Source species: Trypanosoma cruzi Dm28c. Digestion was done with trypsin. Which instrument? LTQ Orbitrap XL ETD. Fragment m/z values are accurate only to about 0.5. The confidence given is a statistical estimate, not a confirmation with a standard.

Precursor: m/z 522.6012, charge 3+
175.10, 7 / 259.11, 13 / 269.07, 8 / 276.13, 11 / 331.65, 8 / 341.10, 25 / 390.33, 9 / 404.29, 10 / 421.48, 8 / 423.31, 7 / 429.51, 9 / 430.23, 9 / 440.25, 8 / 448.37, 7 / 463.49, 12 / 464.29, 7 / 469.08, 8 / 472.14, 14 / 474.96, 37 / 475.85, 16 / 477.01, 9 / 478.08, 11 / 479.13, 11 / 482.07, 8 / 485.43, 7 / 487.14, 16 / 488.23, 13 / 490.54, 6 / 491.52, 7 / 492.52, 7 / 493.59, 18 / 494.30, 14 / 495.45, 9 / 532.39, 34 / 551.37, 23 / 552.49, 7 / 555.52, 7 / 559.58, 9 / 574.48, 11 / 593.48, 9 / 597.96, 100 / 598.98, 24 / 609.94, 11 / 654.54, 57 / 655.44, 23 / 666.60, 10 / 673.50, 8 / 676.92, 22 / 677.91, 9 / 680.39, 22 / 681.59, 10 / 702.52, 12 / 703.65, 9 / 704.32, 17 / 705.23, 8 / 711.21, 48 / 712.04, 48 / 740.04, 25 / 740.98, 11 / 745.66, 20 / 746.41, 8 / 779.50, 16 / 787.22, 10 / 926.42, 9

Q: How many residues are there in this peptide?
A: It has 13 residues.

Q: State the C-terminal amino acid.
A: R, arginine.

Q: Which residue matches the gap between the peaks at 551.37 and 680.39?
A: Between the peaks lies a gap of 129.02, matching glutamate (E), for which the residue mass is 129.04.

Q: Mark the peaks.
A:
m/z 175.10: y1 +R
m/z 404.29: y3 +TK
m/z 551.37: y4 +F
m/z 680.39: y5 +E
m/z 779.50: y6 +V
m/z 390.33: y6^2
m/z 926.42: y7 +F
m/z 532.39: y8^2 +H
m/z 597.96: y9^2 +M
m/z 654.54: y10^2 +L
m/z 711.21: y11^2 +N
m/z 474.96: y11^3
m/z 740.04: y12^2 +G
m/z 259.11: b3 +SGN
m/z 787.22: b7
m/z 485.43: b5-H2O
m/z 552.49: y4+i

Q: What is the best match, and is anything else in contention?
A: SGNLMHFVEFTKR
Estimated confidence: 99%
Other contenders: none found

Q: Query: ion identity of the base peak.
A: m/z 597.96: y9^2, the last 9 residues (MHFVEFTKR), charge 2+.

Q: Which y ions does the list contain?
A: y1, y3, y4, y5, y6, y7, y8, y9, y10, y11 and y12.

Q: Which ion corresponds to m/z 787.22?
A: The ion b7 gives the peak at m/z 787.22; it corresponds to the first 7 residues (SGNLMHF), charge 1+.

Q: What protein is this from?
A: Uncharacterized protein (TCDM_08541, V5BGQ4), residues 225 to 237.